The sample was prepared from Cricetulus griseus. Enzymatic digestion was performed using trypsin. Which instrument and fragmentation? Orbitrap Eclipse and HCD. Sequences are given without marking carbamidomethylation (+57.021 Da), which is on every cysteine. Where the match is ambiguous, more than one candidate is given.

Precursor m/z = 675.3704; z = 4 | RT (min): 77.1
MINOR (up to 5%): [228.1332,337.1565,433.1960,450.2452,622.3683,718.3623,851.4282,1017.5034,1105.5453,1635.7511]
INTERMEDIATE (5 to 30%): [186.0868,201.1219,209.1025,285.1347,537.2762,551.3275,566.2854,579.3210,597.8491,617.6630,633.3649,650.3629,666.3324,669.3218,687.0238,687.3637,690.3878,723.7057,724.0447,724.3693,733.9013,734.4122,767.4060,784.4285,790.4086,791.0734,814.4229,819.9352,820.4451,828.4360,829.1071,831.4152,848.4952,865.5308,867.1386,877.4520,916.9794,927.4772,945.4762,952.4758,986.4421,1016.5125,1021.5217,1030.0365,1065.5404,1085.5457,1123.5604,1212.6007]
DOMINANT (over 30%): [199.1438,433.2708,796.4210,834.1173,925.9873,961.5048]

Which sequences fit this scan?
VVLSLQHAPDATSNATLDPQRVPLR
Estimated probability: 99%

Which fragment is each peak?
925.9873 y17(2+), 834.1173 y23(3+), 433.2708 y7(2+), 199.1438 b2, 961.5048 y18(2+), 796.4210 y22(3+), 1030.0365 b20(2+), 865.5308 y7, 819.9352 y15(2+), 687.3637 y19(3+) M+1, 690.3878 y12(2+), 733.9013 y13(2+), 867.1386 y24(3+), 633.3649 y11(2+), 597.8491 y10(2+), 209.1025 internal HA, 687.0238 y19(3+), 201.1219 internal LS, 784.4285 y14(2+), 1021.5217 b20-NH3(2+), 877.4520 y16(2+), 848.4952 b8, 767.4060 y21(3+), 916.9794 y17-H2O(2+), 617.6630 y17(3+), 186.0868 internal NA, 1085.5457 y20-NH3(2+), 450.2452 internal LQHA, 851.4282 b17-NH3(2+)